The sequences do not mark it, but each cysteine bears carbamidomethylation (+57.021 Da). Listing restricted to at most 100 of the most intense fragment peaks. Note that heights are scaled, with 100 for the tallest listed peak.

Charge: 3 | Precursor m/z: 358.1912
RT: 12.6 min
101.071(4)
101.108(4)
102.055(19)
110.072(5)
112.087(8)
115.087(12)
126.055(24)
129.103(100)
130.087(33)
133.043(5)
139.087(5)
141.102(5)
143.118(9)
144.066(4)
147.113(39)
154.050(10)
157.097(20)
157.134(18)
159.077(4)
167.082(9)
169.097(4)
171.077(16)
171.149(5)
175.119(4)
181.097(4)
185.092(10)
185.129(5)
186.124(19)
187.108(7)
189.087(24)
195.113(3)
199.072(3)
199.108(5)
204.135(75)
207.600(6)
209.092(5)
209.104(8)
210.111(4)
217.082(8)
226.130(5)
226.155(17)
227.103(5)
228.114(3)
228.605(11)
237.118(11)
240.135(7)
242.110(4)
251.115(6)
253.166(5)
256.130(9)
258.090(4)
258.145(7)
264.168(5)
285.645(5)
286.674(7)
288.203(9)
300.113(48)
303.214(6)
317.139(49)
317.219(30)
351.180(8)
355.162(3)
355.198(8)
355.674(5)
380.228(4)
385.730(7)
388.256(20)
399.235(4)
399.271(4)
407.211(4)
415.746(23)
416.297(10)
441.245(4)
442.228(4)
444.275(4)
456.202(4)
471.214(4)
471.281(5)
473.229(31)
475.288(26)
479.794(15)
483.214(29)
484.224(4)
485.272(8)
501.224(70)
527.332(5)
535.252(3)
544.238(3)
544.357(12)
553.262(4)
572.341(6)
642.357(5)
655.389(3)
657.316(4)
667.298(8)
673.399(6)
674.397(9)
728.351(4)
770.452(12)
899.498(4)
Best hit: CRPSPSALGK [near certain]
Molecular formula: C44H77N15O14S
Monoisotopic mass: 1071.5495 Da
Intensity explained: 53%
Cleavages seen: 8 of 9
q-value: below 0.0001
Protein match: 1-phosphatidylinositol 4,5-bisphosphate phosphodiesterase beta-3 (Plcb3, P51432)
Organism: Mus musculus
Precursor neutral mass: 1071.552 Da
Order taken from the database: C1-R2
Annotation: 147.113 is y1 +K, 204.135 is y2 +G, 317.219 is y3 +L, 388.256 is y4 +A, 475.288 is y5 +S, 572.341 is y6 +P, 286.674 is y6^2+, 317.139 is b2 +CR, 207.600 is b3^2+ +P, 501.224 is b4 +S, 251.115 is b4^2+, 129.103 is y1-H2O, 130.087 is y1-NH3, 186.124 is y2-H2O, 187.108 is y2-NH3, 300.113 is b2-NH3, 483.214 is b4-H2O, 242.110 is b4-H2O^2+, 667.298 is b6-H2O, 133.043 is a1, 473.229 is a4, 256.130 is internal PSA, 101.108 is imm K, 112.087 is imm R-NH3

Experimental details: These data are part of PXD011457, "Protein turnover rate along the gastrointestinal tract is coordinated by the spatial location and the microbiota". The sample derives from Mus musculus. For digestion, trypsin was used. The experiment used HCD for fragmentation.